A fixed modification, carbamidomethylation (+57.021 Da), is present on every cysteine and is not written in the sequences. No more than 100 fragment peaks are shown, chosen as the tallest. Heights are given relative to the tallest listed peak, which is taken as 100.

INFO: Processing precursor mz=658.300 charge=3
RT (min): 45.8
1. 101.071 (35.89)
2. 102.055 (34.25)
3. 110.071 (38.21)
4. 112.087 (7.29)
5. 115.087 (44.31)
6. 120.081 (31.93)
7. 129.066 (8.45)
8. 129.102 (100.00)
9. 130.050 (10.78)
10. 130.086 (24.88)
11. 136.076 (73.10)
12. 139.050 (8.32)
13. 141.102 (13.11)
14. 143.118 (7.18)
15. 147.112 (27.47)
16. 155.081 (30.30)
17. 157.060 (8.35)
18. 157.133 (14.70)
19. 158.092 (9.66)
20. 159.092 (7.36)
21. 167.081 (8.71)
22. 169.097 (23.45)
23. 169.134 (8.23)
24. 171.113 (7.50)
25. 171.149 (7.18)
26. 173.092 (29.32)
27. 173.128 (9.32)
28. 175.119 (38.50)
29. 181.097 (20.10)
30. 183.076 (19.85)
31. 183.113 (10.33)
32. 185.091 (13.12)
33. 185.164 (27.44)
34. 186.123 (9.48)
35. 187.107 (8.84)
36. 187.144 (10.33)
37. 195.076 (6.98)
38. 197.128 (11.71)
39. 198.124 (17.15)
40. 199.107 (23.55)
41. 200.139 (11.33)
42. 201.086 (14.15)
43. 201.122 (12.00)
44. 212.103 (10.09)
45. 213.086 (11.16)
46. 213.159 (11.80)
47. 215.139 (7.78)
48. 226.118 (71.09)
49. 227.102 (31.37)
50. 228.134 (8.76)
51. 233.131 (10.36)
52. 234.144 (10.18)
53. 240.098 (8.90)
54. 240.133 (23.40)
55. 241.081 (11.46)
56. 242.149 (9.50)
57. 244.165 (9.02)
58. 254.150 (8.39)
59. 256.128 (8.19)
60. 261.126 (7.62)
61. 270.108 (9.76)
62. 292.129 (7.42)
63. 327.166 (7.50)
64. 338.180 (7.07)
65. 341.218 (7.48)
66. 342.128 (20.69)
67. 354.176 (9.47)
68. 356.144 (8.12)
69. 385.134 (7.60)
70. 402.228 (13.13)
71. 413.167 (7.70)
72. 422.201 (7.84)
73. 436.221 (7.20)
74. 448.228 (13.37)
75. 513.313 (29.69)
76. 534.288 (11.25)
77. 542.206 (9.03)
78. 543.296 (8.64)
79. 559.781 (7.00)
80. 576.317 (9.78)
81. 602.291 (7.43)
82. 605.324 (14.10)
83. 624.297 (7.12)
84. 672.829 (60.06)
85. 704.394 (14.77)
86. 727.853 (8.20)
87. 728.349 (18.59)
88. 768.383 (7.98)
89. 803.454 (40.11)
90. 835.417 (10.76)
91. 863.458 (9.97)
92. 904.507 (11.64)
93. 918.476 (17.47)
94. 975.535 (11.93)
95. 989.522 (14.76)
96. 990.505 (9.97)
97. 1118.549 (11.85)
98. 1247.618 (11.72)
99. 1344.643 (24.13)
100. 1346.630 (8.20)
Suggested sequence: EASDPQ(deam)PEEADGGLKSWR 90%; or EASDPQPEEADGGLKSWR selected as M+1 10%
Calculated mass: 1971.8810 Da; Source protein: F-actin-capping protein subunit alpha-1 (CAPZA1, P52907); Position in protein: 104-121; Measured neutral mass: 1971.878 Da; Order not shown by the fragments: E1-A2, S3-Q6, G12-L14, S16-W17
Annotation, taking the likeliest candidate:
ion	m/z
y1	175.119
y3	448.228
y4	576.317
y7	803.454
y7++	402.228
y8	918.476
y9	989.522
y10	1118.549
y10++	559.781
y11	1247.618
y11++	624.297
y12	1344.643
y12++	672.829
b2	201.086
y1-NH3	158.092
y13-H2O++	728.349
b2-H2O	183.076
b3-H2O	270.108
b4-H2O	385.134
a1	102.055
a2	173.092
internal GGL	228.134
internal DPQ(deam)	342.128
internal Q(deam)PE	356.144
internal PEEAD	542.206
immonium R-NH3	112.087
immonium W	159.092

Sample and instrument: Organism(s): Homo sapiens. Sample conditions: material: peripheral blood mononuclear cells; treatment: inflammatory stimulation plus dexamethasone; extract: nuclear proteins; method: Q Exactive LC-MS/MS. For digestion, trypsin was used. Fragmentation | HCD.